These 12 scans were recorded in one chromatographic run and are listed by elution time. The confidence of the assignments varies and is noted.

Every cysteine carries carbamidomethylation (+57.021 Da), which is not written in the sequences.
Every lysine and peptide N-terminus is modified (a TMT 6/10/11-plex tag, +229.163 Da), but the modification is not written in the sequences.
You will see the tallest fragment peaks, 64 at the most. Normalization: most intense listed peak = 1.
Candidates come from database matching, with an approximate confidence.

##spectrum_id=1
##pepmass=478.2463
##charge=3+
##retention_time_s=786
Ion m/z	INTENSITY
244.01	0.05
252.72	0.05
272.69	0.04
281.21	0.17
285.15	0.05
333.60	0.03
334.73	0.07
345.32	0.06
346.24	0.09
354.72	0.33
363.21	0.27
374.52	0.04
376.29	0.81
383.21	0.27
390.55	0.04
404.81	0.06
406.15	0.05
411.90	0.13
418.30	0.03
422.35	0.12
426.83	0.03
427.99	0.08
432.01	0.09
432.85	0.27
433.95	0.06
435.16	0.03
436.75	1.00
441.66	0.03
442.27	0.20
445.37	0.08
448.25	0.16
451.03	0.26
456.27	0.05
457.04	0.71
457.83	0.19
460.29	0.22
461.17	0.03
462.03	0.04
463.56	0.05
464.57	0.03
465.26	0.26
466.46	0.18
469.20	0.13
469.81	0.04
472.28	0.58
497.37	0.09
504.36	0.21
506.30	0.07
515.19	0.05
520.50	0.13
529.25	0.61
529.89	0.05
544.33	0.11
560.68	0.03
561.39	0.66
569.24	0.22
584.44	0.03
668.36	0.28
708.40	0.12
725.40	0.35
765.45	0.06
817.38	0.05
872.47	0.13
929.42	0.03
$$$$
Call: N(-nh3)RGAGGFGGGGGTR
Chance of being right: 0.70
Peaks accounted for:
mz,ion
504.36,y6
252.72,y6(2+)
561.39,y7
281.21,y7(2+)
708.40,y8
354.72,y8(2+)
765.45,y9
383.21,y9(2+)
411.90,y10(2+)
668.36,b5
334.73,b5(2+)
725.40,b6
363.21,b6(2+)
872.47,b7
436.75,b7(2+)
929.42,b8
465.26,b8(2+) or b2-H2O
472.28,precursor-H2O(3+)

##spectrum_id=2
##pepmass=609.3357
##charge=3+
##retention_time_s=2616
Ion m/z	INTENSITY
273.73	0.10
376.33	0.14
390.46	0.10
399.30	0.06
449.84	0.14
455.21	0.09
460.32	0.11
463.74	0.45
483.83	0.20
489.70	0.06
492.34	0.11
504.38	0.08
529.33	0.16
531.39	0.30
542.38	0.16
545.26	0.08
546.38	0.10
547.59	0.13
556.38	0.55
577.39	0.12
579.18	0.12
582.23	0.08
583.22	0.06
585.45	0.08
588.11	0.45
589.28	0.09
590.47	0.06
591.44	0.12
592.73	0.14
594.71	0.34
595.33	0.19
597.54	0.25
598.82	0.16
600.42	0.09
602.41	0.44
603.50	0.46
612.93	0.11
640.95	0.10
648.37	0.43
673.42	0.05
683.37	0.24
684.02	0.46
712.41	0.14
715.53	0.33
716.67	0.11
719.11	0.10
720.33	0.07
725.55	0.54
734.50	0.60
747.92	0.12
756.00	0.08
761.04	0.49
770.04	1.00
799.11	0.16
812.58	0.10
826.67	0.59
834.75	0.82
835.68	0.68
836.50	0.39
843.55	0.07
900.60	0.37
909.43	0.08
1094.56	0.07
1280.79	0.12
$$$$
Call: CRPGPEGQLAATALR
Chance of being right: 0.99
Modified residues: only the fixed ones
Formula: C74[13C]4H133N24[15N]O23S
Cleavages seen: 13 of 14
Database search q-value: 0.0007
Residues whose order the peaks leave open: G4-P5
Peaks accounted for:
mz,ion
460.32,y4
531.39,y5
602.41,y6
715.53,y7
843.55,y8
900.60,y9
592.73,y12(2+)
1280.79,y13
640.95,y13(2+)
719.11,y14(2+)
546.38,b2
273.73,b2(2+)
399.30,b5(2+)
463.74,b6(2+)
492.34,b7(2+)
556.38,b8(2+)
612.93,b9(2+)
648.37,b10(2+)
684.02,b11(2+)
734.50,b12(2+)
770.04,b13(2+)
826.67,b14(2+)
585.45,y6-NH3
529.33,b2-NH3
683.37,b4-NH3
909.43,b6-NH3
1094.56,b8-NH3
547.59,b8-H2O(2+)
725.55,b12-H2O(2+)
761.04,b13-H2O(2+)
390.46,b1 or b5-H2O(2+)
603.50,precursor-H2O(3+)
716.67,y7 13C

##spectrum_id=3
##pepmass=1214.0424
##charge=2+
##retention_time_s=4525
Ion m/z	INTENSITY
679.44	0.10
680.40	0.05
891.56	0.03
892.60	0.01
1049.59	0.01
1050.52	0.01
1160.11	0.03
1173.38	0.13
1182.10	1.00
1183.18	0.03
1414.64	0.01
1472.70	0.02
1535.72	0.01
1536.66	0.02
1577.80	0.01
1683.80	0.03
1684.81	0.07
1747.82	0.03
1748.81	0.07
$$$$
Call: M(ox)GMGNNYSGGYGTPDGLGGYGR picked at isotope +1
Chance of being right: 0.35
Competing matches: MGM(ox)GNNYSGGYGTPDGLGGYGR picked at isotope +1 0.25
The peaks do not settle the modification site.
Peaks accounted for for the first candidate:
mz,ion
679.44,y7
891.56,y9
1049.59,y11
1535.72,b13
1747.82,b15
680.40,y7 13C
892.60,y9 13C

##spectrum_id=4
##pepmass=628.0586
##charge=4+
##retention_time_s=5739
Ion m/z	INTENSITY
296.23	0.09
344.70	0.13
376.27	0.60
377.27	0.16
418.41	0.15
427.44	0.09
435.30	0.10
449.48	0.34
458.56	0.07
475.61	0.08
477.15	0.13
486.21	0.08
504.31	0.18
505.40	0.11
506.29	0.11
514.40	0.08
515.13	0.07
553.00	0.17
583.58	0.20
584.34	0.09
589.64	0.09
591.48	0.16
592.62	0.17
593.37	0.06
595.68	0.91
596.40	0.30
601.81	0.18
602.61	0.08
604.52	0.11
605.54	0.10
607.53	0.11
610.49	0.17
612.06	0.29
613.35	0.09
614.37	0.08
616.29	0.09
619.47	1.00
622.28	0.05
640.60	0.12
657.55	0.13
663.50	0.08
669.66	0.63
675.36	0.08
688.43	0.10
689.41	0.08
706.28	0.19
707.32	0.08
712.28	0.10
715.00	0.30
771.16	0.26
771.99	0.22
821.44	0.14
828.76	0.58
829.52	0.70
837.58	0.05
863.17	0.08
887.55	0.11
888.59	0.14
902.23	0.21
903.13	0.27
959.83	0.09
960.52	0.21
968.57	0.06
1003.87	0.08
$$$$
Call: IACHEEPVM(ox)DLDFDSQK picked at isotope +1
Chance of being right: 0.65
Peaks accounted for:
mz,ion
376.27,y1
504.31,y2
591.48,y3
296.23,y3(2+)
706.28,y4
427.44,y5(2+)
968.57,y6
583.58,b8(2+)
828.76,b12(2+)
902.23,b13(2+)
486.21,y2-H2O
688.43,y4-H2O
377.27,y1 13C
707.32,y4 13C

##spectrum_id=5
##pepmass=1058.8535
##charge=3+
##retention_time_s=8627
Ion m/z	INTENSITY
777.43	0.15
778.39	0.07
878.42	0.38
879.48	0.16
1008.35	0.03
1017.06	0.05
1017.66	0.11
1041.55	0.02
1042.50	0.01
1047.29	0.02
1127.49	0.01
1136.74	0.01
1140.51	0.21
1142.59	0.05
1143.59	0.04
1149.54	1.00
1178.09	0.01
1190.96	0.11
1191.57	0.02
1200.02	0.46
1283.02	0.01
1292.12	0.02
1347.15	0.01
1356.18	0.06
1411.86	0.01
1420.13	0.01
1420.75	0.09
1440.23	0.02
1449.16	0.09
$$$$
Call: GLVEPVNVVDNGDGTHTVTYTPSQEGPY
Chance of being right: 0.90
Modified residues: only the fixed ones
Formula: C136[13C]4H213N34[15N]O49
Cleavages seen: 6 of 27
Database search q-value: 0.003
Residues whose order the peaks leave open: G1-V18, P22-S23, Q24-G26, P27-Y28
Peaks accounted for:
mz,ion
777.43,y7
878.42,y8
1041.55,y9
1142.59,y10
1017.06,b18(2+)
1149.54,b20(2+)
1200.02,b21(2+)
1292.12,b23(2+)
1449.16,b26(2+)
1008.35,b18-H2O(2+)
1190.96,b21-H2O(2+)
1140.51,b20-H2O(2+) or b20-NH3(2+)
778.39,y7 13C
879.48,y8 13C
1042.50,y9 13C
1143.59,y10 13C

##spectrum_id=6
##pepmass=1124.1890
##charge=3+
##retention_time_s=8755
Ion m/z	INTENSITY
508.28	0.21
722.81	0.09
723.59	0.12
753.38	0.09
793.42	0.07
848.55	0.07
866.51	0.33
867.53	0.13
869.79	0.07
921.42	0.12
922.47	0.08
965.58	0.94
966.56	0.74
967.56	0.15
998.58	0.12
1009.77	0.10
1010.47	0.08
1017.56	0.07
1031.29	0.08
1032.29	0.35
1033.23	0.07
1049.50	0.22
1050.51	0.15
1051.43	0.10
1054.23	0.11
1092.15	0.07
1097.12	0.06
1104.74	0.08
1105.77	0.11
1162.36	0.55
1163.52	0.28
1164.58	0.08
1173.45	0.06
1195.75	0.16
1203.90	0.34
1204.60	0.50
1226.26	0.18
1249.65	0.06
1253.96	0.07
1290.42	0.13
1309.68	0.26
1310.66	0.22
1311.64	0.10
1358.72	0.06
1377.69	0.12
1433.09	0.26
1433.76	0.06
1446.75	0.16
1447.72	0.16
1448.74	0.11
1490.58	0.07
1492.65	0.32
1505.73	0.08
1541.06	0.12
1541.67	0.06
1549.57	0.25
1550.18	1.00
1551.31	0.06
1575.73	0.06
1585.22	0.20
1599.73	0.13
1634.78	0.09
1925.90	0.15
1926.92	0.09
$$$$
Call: YDGSTIVPGEQGAEYQHFIQQCT(fo)DDVR
Chance of being right: 0.85
Modified residues: formylation on T23
Formula: C142[13C]4H217N38[15N]O51S
Cleavages seen: 12 of 26
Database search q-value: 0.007
Residues whose order the peaks leave open: Y1-D2, G3-T5, P8-G12, A13-E14, Y15-Q16, F18-I19, C22-D25, V26-R27
Peaks accounted for:
mz,ion
793.42,y6
921.42,y7
1049.50,y8
1309.68,y10
1446.75,y11
869.79,y13(2+)
1203.90,y20(2+)
508.28,b2
753.38,b5
866.51,b6
965.58,b7
1433.76,b12
1549.57,b25(2+)
848.55,b6-H2O
1358.72,b11-H2O
867.53,b6 13C
922.47,y7 13C
1050.51,y8 13C
1310.66,y10 13C
1447.72,y11 13C

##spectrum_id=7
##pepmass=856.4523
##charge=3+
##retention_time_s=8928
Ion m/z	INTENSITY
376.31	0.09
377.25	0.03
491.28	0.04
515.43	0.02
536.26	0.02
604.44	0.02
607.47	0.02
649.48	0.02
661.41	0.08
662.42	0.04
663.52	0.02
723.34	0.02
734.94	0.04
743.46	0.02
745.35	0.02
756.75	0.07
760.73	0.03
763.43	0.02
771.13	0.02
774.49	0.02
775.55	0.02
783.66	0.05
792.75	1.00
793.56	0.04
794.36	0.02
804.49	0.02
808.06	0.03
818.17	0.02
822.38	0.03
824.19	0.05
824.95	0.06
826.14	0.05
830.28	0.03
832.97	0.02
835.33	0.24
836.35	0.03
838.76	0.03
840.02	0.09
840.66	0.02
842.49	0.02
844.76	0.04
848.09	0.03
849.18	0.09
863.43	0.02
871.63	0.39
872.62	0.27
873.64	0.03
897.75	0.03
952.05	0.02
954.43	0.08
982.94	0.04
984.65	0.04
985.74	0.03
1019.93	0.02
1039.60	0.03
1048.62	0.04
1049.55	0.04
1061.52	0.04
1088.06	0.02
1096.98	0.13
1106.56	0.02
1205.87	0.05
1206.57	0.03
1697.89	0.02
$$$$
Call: DVAFTVGEGED(-h2o)HDIPIGIDK
Chance of being right: 0.55
Competing matches: DVAFTVGEGEDHD(-h2o)IPIGIDK 0.20; DVAFTVGEGE(-h2o)DHDIPIGIDK 0.10
The peaks do not settle the modification site.
Peaks accounted for for the first candidate:
mz,ion
376.31,y1
491.28,y2
604.44,y3
661.41,y4
774.49,y5
871.63,y6
984.65,y7
760.73,y12(2+)
824.95,y13(2+)
515.43,b3
662.42,b4
763.43,b5
1048.62,b8
734.94,b12(2+)
792.75,b13(2+)
849.18,b14(2+)
954.43,b16(2+)
1096.98,b19(2+)
745.35,b5-H2O
840.02,b14-H2O(2+)
377.25,y1 13C
663.52,b4 13C
872.62,y6 13C
985.74,y7 13C

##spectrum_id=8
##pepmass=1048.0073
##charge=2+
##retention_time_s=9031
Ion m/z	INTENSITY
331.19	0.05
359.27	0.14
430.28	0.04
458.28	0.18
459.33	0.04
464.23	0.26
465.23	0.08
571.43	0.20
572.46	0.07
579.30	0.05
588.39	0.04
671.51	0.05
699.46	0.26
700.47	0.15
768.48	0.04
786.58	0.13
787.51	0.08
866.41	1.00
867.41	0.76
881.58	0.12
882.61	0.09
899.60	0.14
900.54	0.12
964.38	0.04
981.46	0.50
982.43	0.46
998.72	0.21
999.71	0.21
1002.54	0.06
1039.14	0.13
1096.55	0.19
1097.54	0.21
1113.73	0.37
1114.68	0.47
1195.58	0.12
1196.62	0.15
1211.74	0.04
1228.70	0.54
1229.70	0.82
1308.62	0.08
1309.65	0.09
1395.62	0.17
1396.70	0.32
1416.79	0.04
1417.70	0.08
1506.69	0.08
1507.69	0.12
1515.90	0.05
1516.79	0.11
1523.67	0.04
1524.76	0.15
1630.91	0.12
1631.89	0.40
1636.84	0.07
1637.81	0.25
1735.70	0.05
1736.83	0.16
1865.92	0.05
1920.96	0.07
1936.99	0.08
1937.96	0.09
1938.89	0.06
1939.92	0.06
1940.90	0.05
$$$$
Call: EVLQSLVDDGMVDCER picked at isotope +1
Chance of being right: 0.99
Modified residues: only the fixed ones
Formula: C83[13C]4H145N22[15N]O32S2
Cleavages seen: 12 of 15
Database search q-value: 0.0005
Residues whose order the peaks leave open: G10-M11, C14-R16
Peaks accounted for:
mz,ion
464.23,y3
579.30,y4
866.41,y7
981.46,y8
1096.55,y9
1195.58,y10
1308.62,y11
1395.62,y12
1523.67,y13
1636.84,y14
1735.70,y15
359.27,b1
458.28,b2
571.43,b3
699.46,b4
786.58,b5
899.60,b6
998.72,b7
1113.73,b8
1228.70,b9
1416.79,b11
1515.90,b12
1630.91,b13
964.38,y8-NH3
1506.69,y13-NH3
768.48,b5-H2O
881.58,b6-H2O
1211.74,b9-NH3
331.19,a1
430.28,a2
671.51,a4
459.33,b2 13C
465.23,y3 13C
572.46,b3 13C
700.47,b4 13C
787.51,b5 13C

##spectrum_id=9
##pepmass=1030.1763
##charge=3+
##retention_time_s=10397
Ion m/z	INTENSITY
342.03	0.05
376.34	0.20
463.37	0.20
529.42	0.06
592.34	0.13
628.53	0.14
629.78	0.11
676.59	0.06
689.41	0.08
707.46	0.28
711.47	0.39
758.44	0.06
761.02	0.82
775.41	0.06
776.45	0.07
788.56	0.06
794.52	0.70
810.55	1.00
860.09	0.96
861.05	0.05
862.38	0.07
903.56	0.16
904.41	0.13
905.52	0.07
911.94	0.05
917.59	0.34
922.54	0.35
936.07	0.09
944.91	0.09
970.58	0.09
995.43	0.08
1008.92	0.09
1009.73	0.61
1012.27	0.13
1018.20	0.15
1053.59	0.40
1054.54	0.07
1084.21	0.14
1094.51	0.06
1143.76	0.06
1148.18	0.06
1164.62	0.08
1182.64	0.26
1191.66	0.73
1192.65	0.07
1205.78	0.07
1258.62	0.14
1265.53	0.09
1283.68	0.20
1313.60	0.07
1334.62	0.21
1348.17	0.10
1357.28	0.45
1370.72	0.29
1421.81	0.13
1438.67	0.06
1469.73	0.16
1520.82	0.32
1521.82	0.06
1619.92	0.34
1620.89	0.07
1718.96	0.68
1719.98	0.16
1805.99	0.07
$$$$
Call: VTVVCEPEDYVVVSTEMQSS(fo)ESK
Chance of being right: 0.90
Modified residues: formylation on S20
Formula: C126[13C]8H216N28[15N]2O48S2
Cleavages seen: 19 of 22
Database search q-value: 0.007
Residues whose order the peaks leave open: V1-V3, P7-E8
Peaks accounted for:
mz,ion
376.34,y1
463.37,y2
592.34,y3
707.46,y4
794.52,y5
922.54,y6
1053.59,y7
1182.64,y8
1283.68,y9
1370.72,y10
1469.73,y11
529.42,b3
628.53,b4
788.56,b5
917.59,b6
1143.76,b8
1258.62,b9
1421.81,b10
711.47,b10(2+)
1520.82,b11
761.02,b11(2+)
1619.92,b12
810.55,b12(2+)
1718.96,b13
860.09,b13(2+)
1805.99,b14
903.56,b14(2+)
1084.21,b17(2+)
1148.18,b18(2+)
1191.66,b19(2+)
1313.60,b21(2+)
1357.28,b22(2+)
689.41,y4-H2O
1164.62,y8-H2O
944.91,b15-H2O(2+)
1009.73,b16-H2O(2+)
1348.17,b22-H2O(2+)
1054.54,y7 13C
1521.82,b11 13C
1620.89,b12 13C
1719.98,b13 13C

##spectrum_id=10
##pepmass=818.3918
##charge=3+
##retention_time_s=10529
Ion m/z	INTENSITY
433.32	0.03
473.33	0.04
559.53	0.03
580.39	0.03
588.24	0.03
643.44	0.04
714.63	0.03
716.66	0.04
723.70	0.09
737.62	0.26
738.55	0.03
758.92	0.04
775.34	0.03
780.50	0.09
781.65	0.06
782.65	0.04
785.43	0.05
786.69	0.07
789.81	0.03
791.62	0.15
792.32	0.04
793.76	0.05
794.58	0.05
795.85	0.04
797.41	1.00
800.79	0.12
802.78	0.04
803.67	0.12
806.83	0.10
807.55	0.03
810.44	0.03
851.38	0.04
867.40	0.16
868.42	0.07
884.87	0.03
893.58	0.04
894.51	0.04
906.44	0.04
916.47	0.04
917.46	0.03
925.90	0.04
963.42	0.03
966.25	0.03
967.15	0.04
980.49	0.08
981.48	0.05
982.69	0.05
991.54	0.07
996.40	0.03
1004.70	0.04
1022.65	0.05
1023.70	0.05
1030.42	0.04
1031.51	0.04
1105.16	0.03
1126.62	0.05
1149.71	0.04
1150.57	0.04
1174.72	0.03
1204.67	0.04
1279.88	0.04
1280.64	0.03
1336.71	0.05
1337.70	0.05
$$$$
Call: VFSW(diox)LQQEGHLSEEEM(ox)AR
Chance of being right: 0.85
Modified residues: dioxidation on W4 and oxidation on M16
Formula: C103[13C]4H162N27[15N]O36S
Cleavages seen: 5 of 17
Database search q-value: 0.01
Residues whose order the peaks leave open: V1-Q6, Q7-E8, S12-R18
Peaks accounted for:
mz,ion
867.40,y7
980.49,y8
1174.72,y10
1022.65,b6
1336.71,b9
737.62,b10(2+)
780.50,y13(2+) or y6
868.42,y7 13C
981.48,y8 13C
1337.70,b9 13C

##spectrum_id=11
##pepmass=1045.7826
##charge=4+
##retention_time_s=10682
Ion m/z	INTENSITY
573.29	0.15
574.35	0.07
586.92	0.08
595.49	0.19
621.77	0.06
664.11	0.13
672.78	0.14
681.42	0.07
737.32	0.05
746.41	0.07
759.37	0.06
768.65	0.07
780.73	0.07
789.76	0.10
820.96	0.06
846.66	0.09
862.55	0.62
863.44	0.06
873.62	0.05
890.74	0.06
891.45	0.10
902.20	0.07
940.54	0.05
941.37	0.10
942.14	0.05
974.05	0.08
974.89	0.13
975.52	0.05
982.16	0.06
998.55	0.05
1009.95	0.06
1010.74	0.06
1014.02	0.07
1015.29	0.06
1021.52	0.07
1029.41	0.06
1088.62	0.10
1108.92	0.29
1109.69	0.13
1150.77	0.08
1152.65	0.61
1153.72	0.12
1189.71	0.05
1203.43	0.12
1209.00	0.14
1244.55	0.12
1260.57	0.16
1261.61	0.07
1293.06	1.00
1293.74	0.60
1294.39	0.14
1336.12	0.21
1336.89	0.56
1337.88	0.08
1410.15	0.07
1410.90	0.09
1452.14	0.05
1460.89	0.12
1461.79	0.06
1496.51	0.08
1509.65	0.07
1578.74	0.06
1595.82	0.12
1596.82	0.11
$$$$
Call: EVDWSQNTATFSPAISPTHPGEGLVLRPLCTADLN(deam)R
Chance of being right: 0.85
Modified residues: deamidation on N35
Formula: C180[13C]4H288N49[15N]O59S
Cleavages seen: 12 of 35
Residues whose order the peaks leave open: E1-D3, Q6-N7, T10-F11, P17-R36
Peaks accounted for:
mz,ion
1108.92,y20(2+)
1152.65,y21(2+)
1209.00,y22(2+)
1244.55,y23(2+)
1293.06,y24(2+)
862.55,y24(3+)
1336.89,y25(2+)
1460.89,y27(2+)
1496.51,y28(2+)
1203.43,y33(3+)
573.29,b3
759.37,b4
846.66,b5
1088.62,b7
1189.71,b8
595.49,b8(2+)
1260.57,b9
1595.82,b12
1578.74,b12-NH3
574.35,b3 13C
1261.61,b9 13C
1596.82,b12 13C

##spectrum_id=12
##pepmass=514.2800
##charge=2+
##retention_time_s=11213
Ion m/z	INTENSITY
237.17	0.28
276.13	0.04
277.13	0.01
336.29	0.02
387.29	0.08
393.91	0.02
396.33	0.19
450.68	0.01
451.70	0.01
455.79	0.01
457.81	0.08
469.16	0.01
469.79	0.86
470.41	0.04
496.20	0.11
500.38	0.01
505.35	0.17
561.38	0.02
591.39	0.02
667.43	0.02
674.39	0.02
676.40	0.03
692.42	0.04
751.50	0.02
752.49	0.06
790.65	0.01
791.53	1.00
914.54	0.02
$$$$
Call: MVMTVFA
Chance of being right: 0.95
Modified residues: only the fixed ones
Formula: C44[13C]4H79N8[15N]O11S2
Cleavages seen: 3 of 6
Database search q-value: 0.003
Residues whose order the peaks leave open: M1-M3, F6-A7
Peaks accounted for:
mz,ion
237.17,y2
336.29,y3
591.39,b3
692.42,b4
791.53,b5
674.39,b4-H2O
505.35,precursor-H2O(2+)

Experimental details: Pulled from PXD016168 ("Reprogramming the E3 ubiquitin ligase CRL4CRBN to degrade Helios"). This sample is of Homo sapiens origin. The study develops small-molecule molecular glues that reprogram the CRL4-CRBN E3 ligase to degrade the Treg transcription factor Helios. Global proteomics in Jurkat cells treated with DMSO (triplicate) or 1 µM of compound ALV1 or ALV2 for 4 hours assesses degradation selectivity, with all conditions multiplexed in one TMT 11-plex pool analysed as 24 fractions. Recorded for this sample: run type: fraction series; strain: Jurkat; material: cells; health: T-cell acute lymphoblastic leukemia cell line; time: 4 hours; tmt channels: vehicle (DMSO) x3, ALV1 1 µM, ALV2 1 µM; fraction: 15. Cleaved with trypsin. Fragment spectra were generated by CID and measured on Orbitrap Fusion Lumos. Fragment m/z values are accurate only to about 0.5.